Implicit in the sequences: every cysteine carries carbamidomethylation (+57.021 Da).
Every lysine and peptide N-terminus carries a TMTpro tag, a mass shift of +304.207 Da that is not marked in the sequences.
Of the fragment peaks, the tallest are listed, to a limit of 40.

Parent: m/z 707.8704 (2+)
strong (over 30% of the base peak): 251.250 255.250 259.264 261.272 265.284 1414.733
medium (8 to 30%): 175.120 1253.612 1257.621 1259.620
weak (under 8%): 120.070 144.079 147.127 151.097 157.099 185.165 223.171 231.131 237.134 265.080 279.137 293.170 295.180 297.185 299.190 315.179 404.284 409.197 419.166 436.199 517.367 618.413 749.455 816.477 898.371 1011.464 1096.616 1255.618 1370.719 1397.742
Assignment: VLTMTETCR (prob. 90%)
Mods: only the fixed ones
Matched intensity: 26%
Bond coverage: 6 of 8
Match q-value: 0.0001
Order not shown by the fragments: T5-E6, T7-C8
Peaks accounted for:
175.120: y1
436.199: y3
898.371: y7
1011.464: y8
404.284: b1
517.367: b2
618.413: b3
749.455: b4
419.166: y3-NH3
1414.733: parent

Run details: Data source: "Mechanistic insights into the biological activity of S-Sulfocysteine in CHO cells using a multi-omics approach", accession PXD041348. The sample was prepared from Cricetulus griseus. The sample: run type: fraction series; strain: CHO-K1 GS; material: cells; extract: tryptic peptides, high pH reversed-phase fraction; fraction: fraction 3. Digestion: trypsin. Spectra were acquired on timsTOF Pro.